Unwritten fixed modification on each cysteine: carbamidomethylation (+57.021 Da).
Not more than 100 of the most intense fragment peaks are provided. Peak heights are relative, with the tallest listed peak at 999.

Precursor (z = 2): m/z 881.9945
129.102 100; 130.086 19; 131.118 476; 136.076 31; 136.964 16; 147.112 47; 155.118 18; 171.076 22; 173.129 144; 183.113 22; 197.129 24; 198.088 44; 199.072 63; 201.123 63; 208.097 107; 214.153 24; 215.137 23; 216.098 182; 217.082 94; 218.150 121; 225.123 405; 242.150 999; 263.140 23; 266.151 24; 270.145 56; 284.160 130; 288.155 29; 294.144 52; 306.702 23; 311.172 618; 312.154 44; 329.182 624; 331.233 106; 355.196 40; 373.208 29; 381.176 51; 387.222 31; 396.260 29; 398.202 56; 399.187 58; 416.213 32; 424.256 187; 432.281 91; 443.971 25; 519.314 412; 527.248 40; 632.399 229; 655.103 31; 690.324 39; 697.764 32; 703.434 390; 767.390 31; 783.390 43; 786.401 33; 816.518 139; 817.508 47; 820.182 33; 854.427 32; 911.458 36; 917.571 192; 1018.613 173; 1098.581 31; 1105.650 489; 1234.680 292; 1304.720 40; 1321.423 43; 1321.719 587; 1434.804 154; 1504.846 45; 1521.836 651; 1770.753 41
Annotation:
y1-H2O 129.102
y1-NH3 130.086
y1 147.112
internal-TI-H2O 197.129
internal-QS-H2O 198.088
internal-SE-H2O 199.072
y2-NH3 201.123
a2 214.153
internal-TI 215.137
internal-QS 216.098
internal-SE 217.082
y2 218.150
b2-NH3 225.123
b2 242.150
internal-SLS-H2O 270.145
internal-SLS 288.155
b3-H2O 311.172
b3-NH3 312.154
b3 329.182
y3 331.233
internal-AIST 373.208
internal-TTIA 387.222
internal-QSLS 416.213
b4-H2O 424.256
y4 432.281
y5 519.314
y6 632.399
y7 703.434
y8 816.518
y9 917.571
y10 1018.613
y11 1105.650
y12 1234.680
y13 1321.719
y14 1434.804
y15 1521.836
Best hit: IQSLSESTTIAISTLAK [99%]
Calculated monoisotopic mass: 1761.9724 Da
Cleavages seen: 15 of 16
Stretches of unproven order: I1-Q2

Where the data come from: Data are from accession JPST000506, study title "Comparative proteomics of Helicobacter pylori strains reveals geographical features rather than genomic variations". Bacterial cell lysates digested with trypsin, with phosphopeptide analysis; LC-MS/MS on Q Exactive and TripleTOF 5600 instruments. Sample details: organism: Helicobacter pylori. Enzymatic digestion was performed using trypsin.